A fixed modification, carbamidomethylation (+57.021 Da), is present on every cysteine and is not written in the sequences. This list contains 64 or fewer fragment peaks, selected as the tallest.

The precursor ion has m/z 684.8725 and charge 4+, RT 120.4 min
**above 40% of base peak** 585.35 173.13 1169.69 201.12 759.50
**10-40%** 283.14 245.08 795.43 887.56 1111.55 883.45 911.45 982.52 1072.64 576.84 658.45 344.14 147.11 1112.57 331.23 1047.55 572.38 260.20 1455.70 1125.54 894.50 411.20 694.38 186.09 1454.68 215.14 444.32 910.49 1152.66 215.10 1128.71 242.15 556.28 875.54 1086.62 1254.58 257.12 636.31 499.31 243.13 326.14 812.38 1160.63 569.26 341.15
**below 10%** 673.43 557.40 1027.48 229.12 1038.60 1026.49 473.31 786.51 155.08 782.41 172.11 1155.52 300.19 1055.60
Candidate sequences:
* SLVDKPENVEVDEIPGQQTTLLALK (confidence 0.99)
Modifications: none
Calculated monoisotopic mass: 2735.4593 Da
Matched intensity: 70%
Protein's organism: Bdellovibrio bacteriovorus
Observed mass: 2735.461 Da
Residues the ladder does not order: S1-L2, D4-N8, V11-I14, G16-Q17
Peak labels: 147.11 [y1], 155.08 [internal-PG], 173.13 [a2], 186.09 [internal-GQ], 201.12 [b2], 215.10 [internal-VD], 215.14 [internal-TL], 229.12 [internal-VE], 243.13 [internal-EI], 245.08 [internal-DE], 257.12 [internal-QQ], 260.20 [y2], 283.14 [internal-PGQ], 300.19 [b3], 326.14 [internal-EVD-H2O], 331.23 [y3], 341.15 [internal-PEN], 344.14 [internal-EVD], 411.20 [internal-PGQQ], 444.32 [y4], 499.31 [y9-H2O^2+], 556.28 [b10^2+], 557.40 [y5], 569.26 [internal-PENVE], 576.84 [y11-NH3^2+], 585.35 [y11^2+], 658.45 [y6], 759.50 [y7], 883.45 [b8], 887.56 [y8], 982.52 [b9], 1055.60 [y10-NH3], 1072.64 [y10], 1111.55 [b10], 1152.66 [y11-NH3], 1169.69 [y11]
Likely interfering peptide: LQVEHPITEIVTGYDLVK/3 at m/z 685.38, with 242.15 [b2], 694.38 [y6], 795.43 [y7], 1047.55 [b9], 1160.63 [b10]

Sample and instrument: Digest: trypsin. Method used for fragmentation: HCD.